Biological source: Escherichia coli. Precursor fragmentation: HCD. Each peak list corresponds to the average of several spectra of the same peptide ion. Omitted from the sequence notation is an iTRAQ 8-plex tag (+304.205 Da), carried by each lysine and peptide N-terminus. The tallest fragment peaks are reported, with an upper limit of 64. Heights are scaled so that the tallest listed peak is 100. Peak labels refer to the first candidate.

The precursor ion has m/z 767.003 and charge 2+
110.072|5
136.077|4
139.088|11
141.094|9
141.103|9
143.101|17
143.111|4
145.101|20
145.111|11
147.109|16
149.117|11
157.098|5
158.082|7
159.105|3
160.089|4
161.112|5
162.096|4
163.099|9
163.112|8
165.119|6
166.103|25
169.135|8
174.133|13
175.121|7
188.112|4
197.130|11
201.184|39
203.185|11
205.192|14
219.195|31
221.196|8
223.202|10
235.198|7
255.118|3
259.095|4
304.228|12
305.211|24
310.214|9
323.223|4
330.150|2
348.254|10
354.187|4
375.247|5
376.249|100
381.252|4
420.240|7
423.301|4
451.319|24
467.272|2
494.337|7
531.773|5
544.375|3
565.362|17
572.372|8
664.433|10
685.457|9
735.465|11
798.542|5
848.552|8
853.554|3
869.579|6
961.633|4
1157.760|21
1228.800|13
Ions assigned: 451.32: y1 +K, 565.36: y2 +N, 664.43: y3 +V, 735.47: y4 +A, 848.55: y5 +L, 961.63: y6 +I, 1157.76: y8 +PV, 376.25: b1 +A, 572.37: b3 +PV, 685.46: b4 +I, 798.54: b5 +L, 869.58: b6 +A, 348.25: a1, 544.38: a3, 310.21: internal PVI, 423.30: internal PVIL, 494.34: internal PVILA, 305.21: cleaved tag
Peptide: APVILAVNK [very high]
Share of listed intensity explained: 40% | Backbone bonds with an ion: 7 of 8 | Protein's organism: Escherichia coli | Residues whose order the peaks leave open: P2-V3